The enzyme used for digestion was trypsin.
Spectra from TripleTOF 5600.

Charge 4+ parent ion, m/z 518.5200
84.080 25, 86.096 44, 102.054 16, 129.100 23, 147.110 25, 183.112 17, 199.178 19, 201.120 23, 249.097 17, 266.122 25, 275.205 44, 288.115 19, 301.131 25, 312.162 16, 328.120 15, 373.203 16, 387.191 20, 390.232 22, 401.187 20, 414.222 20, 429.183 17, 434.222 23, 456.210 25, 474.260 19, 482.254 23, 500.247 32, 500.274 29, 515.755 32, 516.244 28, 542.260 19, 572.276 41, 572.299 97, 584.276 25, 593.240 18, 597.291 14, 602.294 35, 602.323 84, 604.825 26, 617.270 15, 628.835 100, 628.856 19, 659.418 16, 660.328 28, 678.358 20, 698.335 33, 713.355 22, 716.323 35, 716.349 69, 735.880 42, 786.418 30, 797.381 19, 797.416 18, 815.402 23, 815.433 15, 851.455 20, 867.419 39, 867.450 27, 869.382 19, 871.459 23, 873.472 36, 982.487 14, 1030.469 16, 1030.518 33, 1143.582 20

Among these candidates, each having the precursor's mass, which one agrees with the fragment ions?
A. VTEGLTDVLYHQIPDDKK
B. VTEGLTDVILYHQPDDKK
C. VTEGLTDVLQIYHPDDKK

B - VTEGLTDVILYHQPDDKK.

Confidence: 99%
Labelled peaks:
y10(2+)	628.835
y9(2+)	572.299
y5	602.323
b7	716.349
y2	275.205
immonium L/I	86.096
y12(2+)	735.880
y7	867.419
b7-H2O	698.335
y8(2+)	515.755
y13(2+)	786.418
b5	500.274
y1	147.110
int YH	301.131
immonium K-NH3	84.080
int PDDK	456.210
y1-H2O	129.100
b8	815.402
y15(2+)	871.459
b2	201.120
y7(2+)	434.222
b5-H2O	482.254
y3	390.232
y6-NH3	713.355
b4	387.191
y11(2+)	678.358
y9	1143.582
b8-H2O	797.416
b2-H2O	183.112
y3-NH3	373.203
immonium E	102.054